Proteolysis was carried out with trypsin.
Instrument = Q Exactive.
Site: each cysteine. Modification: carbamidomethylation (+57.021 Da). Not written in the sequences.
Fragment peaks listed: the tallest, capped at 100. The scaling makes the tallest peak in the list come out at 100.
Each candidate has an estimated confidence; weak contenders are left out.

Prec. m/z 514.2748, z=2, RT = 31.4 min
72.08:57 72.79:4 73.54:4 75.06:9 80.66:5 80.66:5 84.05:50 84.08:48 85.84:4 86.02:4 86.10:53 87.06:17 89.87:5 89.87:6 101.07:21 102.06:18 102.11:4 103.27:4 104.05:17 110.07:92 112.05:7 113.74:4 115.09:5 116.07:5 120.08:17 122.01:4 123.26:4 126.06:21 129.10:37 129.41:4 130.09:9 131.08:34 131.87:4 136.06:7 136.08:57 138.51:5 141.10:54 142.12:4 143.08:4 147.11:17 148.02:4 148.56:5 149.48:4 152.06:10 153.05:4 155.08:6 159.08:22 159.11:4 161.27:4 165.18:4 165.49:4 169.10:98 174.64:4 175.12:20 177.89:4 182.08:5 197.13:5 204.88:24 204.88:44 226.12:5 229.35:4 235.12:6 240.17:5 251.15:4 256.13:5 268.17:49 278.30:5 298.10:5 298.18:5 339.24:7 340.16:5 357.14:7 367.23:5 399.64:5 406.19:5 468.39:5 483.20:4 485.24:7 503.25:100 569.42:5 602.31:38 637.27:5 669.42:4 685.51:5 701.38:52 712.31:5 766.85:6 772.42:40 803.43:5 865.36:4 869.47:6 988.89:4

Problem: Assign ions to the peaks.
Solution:
y1 +K 147.11
y4 +SGD 406.19
y5 +P 503.25
y6 +V 602.31
y7 +V 701.38
y8 +A 772.42
y9 +P 869.47
b2 +SA 159.08
b3 +P 256.13
y1-H2O 129.10
y1-NH3 130.09
y5-H2O 485.24
a2 131.08
internal PAV 268.17
internal PSGD 357.14
internal PAVV 367.23
immonium V 72.08
immonium K-NH3 84.08

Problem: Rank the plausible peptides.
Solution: SAPAVVPSGDK, 0.99

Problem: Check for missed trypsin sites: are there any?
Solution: No site was missed.

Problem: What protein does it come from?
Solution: non-specific serine/threonine protein kinase (AK812_SmicGene21304, A0A1Q9DMQ7, Symbiodinium microadriaticum), residues 754 to 764 (other genes whose proteins hold it: 6).

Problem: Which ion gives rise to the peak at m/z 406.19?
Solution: m/z 406.19 is due to y4, that is, the last 4 residues (SGDK), charge 1+.